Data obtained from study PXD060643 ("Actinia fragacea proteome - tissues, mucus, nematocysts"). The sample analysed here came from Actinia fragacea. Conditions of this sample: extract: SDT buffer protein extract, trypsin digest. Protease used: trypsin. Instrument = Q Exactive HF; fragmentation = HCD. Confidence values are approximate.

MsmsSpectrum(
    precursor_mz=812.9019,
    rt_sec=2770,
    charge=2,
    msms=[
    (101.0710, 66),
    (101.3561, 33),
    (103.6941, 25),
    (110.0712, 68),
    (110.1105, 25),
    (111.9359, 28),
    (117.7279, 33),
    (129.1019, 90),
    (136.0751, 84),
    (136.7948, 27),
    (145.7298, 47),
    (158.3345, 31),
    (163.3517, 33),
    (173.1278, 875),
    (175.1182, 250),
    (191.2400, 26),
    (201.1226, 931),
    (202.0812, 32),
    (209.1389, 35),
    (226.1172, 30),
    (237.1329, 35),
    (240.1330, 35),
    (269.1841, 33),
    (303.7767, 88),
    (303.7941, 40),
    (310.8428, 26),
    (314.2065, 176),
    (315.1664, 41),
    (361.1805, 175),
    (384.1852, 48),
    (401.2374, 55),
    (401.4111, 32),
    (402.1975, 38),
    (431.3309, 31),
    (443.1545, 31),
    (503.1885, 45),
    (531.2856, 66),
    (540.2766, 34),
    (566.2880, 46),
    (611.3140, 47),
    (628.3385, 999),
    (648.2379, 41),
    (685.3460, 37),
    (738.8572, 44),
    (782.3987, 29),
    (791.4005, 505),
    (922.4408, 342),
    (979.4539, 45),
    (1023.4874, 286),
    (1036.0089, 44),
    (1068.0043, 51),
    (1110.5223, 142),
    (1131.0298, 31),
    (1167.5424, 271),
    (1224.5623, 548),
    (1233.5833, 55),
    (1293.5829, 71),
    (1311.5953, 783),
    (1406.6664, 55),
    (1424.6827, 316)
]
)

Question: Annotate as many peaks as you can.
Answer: 175.1182 [y1 +R]; 361.1805 [y3 +AD]; 531.2856 [y5 +GI]; 628.3385 [y6 +P]; 791.4005 [y7 +Y]; 922.4408 [y8 +M]; 1023.4874 [y9 +T]; 1110.5223 [y10 +S]; 1167.5424 [y11 +G]; 1224.5623 [y12 +G]; 1311.5953 [y13 +S]; 1424.6827 [y14 +L]; 201.1226 [b2 +TV]; 314.2065 [b3 +L]; 401.2374 [b4 +S]; 611.3140 [y6-NH3]; 1293.5829 [y13-H2O]; 1406.6664 [y14-H2O]; 685.3460 [b8-H2O]; 979.4539 [b10-H2O]; 173.1278 [a2]; 202.0812 [int. SGG]; 315.1664 [int. LSGG]; 136.0751 [immonium Y]

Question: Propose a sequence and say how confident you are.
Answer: TVLSGGSTMYPGIADR (99%)

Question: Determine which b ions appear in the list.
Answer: b2, b3 and b4.

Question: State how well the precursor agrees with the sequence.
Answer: Theoretical m/z = 812.9036, thus error = -2.1 ppm.

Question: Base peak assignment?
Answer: The annotation at m/z 628.3385 is y6, which stands for the last 6 residues (PGIADR), charge 1+.